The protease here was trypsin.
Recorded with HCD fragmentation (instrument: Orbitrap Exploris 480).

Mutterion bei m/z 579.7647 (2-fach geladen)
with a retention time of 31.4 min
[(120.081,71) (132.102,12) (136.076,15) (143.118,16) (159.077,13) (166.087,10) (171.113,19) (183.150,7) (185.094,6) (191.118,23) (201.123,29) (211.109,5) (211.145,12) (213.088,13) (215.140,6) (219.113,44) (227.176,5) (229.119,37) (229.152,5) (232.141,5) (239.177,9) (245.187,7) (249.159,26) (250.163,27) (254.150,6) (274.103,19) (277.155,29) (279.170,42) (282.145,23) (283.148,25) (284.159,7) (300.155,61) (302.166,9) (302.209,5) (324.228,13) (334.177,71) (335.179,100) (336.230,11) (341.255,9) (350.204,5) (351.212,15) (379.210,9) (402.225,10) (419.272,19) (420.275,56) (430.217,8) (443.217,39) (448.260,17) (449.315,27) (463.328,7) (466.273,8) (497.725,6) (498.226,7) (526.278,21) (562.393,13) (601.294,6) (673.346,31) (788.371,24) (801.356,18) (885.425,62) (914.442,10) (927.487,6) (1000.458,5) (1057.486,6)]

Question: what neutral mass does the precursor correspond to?
The calculation (m/z − 1.00728) × 2 returns 1157.515 Da.

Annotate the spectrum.
F immonium at 120.08 | b2 at 159.08 | y2 at 232.14 | b3 at 274.10 | y3 at 379.21 | y7^2 at 443.22 | y4 at 526.28 | y5 at 673.35 | y6 at 788.37 | y7 at 885.43 | y8 at 1000.46

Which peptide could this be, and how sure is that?
TGDPDFFFGR
Probability: 0.99

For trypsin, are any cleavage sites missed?
It has none.

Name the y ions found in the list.
y2, y3, y4, y5, y6, y7 and y8.

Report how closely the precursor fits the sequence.
Error +0.6 ppm vs. calculated m/z 579.7644.